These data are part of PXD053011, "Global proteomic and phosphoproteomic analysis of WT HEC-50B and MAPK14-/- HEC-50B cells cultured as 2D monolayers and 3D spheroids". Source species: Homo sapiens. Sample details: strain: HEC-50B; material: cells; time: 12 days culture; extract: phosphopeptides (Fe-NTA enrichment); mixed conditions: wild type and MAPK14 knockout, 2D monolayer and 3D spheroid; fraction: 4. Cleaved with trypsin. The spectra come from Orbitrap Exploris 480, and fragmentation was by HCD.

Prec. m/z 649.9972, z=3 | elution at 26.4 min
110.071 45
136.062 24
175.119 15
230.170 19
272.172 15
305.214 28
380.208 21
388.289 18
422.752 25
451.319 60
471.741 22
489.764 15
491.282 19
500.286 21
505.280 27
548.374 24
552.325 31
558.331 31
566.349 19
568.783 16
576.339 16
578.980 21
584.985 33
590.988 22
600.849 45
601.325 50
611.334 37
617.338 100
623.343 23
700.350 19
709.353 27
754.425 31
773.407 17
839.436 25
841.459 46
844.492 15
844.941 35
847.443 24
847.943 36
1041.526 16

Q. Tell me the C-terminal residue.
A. It is lysine (K).

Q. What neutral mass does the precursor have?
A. Using (m/z − 1.00728) × 3, the mass is 1946.970 Da.

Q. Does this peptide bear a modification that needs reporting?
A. Yep: a TMTpro tag on the N-terminus, phosphorylation on S3 and a TMTpro tag on K11.

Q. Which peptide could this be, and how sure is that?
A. (tmtpro)-RDS(ph)NLHSSTDK(tmtpro)
Est. probability: 0.99

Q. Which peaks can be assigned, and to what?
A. {"imm H": 110.07, "tag ion": 305.21, "b4-H3PO4^2": 380.21, "y1": 451.32, "y6^2": 489.76, "b6-H3PO4^2": 505.28, "b2-H2O": 558.33, "y2": 566.35, "b2": 576.34, "precursor-H3PO4^3": 617.34, "b10-H3PO4^2": 700.35, "y4": 754.43, "y5": 841.46}

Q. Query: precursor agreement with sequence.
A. theoretical_mz=649.9975; error=-0.5 ppm.